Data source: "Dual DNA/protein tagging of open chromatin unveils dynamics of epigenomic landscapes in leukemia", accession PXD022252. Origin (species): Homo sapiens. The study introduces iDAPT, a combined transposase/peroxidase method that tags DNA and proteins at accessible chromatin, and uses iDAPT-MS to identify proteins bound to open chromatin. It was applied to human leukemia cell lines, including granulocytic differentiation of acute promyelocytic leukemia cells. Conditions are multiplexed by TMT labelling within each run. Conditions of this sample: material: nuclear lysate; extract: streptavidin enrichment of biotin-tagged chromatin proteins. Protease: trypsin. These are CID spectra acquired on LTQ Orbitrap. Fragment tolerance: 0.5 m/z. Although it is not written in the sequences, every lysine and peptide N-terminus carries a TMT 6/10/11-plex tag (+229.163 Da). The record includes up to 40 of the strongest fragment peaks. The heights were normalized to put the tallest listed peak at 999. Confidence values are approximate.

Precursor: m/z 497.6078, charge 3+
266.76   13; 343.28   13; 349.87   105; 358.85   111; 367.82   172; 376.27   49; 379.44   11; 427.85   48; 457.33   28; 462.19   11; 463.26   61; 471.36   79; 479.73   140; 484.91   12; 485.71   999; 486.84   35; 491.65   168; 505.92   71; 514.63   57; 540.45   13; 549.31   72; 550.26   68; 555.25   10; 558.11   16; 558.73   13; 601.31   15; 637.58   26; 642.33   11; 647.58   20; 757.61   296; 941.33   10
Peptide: IPDSDPSSSK
Confidence in the match: secure
Molecular formula: C58[13C]8H109N13[15N]2O23; Calculated mass: 1489.8030 Da; Error: -0.9 ppm; Explained intensity: 44%; Bonds covered: 5 of 9; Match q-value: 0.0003; From protein: Squalene synthase (FDFT1, P37268); Observed mass: 1489.802 Da; Order taken from the database: I1-D5
What each peak is:
* 376.27 = y1
* 463.26 = y2
* 637.58 = y4
* 367.82 = y5++
* 757.61 = b5
* 427.85 = b6++
* 471.36 = b7++
* 514.63 = b8++
* 358.85 = y5-H2O++
* 505.92 = b8-H2O++
* 549.31 = b9-H2O++
* 491.65 = parent-H2O+++